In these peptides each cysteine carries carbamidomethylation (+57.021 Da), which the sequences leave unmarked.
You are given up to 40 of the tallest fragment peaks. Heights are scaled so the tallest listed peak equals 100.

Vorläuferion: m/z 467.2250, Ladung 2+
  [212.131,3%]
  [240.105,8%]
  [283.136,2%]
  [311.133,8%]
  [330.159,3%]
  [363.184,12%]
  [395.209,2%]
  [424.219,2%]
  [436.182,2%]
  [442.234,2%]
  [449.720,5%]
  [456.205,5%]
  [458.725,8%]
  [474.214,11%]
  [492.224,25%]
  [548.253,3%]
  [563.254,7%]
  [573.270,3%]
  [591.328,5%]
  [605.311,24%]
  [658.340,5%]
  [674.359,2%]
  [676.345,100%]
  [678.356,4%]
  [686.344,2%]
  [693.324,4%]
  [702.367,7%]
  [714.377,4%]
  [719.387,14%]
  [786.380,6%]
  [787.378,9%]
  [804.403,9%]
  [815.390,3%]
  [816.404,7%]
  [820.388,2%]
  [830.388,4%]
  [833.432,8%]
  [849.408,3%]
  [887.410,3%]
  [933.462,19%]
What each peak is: 311.13 b3-H2O, 330.16 y6-NH3^2+, 363.18 y3, 424.22 b4-H2O, 474.21 y4-H2O, 492.22 y4, 605.31 y5, 658.34 y6-H2O, 676.35 y6, 787.38 y7-NH3, 804.40 y7
What it could be:
* EQALESEK, probability 0.99
Formula: C38H64N10O17
Error: -10.3 ppm
Matched intensity: 58%
Bonds covered: 5 of 7
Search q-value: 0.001
Protein match: Uncharacterized protein (PDIGIT_LOCUS7175, A0A9W4UFV2)
Protein positions: 233-240
Protein's organism: Periconia digitata
Observed mass: 932.435 Da

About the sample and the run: The biological material was derived from Periconia digitata. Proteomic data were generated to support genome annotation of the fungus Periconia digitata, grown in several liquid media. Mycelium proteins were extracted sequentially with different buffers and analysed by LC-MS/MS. The sample: strain: Y3 (CNCM I-4278); material: mycelium. Enzymatic digestion was performed using trypsin. Instrument: timsTOF Pro.